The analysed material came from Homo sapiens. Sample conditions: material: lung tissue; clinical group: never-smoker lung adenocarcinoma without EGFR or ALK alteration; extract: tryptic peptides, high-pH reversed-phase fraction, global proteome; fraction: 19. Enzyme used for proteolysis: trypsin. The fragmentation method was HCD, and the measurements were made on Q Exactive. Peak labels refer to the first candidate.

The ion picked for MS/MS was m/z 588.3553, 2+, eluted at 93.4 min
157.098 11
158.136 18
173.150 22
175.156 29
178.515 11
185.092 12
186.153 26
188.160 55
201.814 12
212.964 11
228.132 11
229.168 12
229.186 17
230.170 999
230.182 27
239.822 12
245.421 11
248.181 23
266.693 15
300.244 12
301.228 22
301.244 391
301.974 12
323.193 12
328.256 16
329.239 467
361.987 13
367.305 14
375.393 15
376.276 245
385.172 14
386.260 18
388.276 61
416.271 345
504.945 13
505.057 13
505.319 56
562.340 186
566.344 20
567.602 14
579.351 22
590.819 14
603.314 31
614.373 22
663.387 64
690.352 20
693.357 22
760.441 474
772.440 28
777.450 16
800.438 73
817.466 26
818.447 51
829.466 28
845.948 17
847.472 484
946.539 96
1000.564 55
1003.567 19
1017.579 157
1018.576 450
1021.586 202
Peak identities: 157.098: internal-SP-CO | 185.092: internal-SP | 230.170: tag ion | 301.244: a1 | 323.193: y4-H2O 2+ | 329.239: b1 | 376.276: y1 | 385.172: internal-PTGE | 388.276: a2 | 416.271: b2 | 505.319: y2 | 562.340: y3 | 579.351: prec-H2O 2+ | 614.373: b4 | 663.387: y4 | 760.441: y5 | 772.440: a6 | 800.438: b6 | 829.466: y6-H2O | 847.472: y6
Candidates, best first:
#1 [TMT6plex]-VSPTGEK[TMT6plex] - very strong, 99%
Calculated mass: 1174.6963 Da
Share of listed intensity explained: 71%
Bond coverage: 6 of 6
Protein match: NADH dehydrogenase [ubiquinone] iron-sulfur protein 6, mitochondrial (NDUFS6, O75380)
Location: 32-38
Neutral mass: 1174.696 Da